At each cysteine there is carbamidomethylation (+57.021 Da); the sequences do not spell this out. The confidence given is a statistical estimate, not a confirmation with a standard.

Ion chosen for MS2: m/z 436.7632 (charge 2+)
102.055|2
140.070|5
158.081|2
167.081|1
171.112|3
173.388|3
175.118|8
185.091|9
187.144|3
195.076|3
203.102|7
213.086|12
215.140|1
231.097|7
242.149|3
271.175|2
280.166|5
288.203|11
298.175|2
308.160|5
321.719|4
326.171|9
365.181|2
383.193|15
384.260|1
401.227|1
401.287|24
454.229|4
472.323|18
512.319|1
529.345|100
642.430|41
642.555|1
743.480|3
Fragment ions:
  529.345 y5
  642.430 y6
  401.287 y3
  472.323 y4
  383.193 b4-H2O
  213.086 b2-H2O
  288.203 y2
  326.171 b3-H2O
  175.118 y1
  231.097 b2
  203.102 a2
  454.229 b5-H2O
  321.719 y6++
  743.480 y7
  171.112 internal LG
  242.149 internal LGA
  187.144 internal TL-CO
  271.175 y2-NH3
  102.055 a1
  384.260 y3-NH3
  215.140 internal TL
  512.319 y5-NH3
Likeliest peptide: ETLGAILR (confident)
PTMs: none
Theoretical neutral mass: 871.5127 Da
Precursor mass error: -1.0 ppm
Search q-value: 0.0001
Observed mass: 871.512 Da
Order not shown by the fragments: none

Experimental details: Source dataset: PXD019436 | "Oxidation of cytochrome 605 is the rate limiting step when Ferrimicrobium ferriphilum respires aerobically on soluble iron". The sample was sourced from Ferrimicrobium acidiphilum DSM 19497. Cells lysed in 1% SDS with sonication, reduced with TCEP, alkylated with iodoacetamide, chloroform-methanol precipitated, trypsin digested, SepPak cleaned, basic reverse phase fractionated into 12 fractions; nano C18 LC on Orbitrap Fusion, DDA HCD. Experimental condition: run type: fraction series; strain: DSM 19497; material: cells; fraction: basic reverse phase fraction 08. Digestion was done with trypsin. Fragmentation: HCD; instrument: Orbitrap Fusion.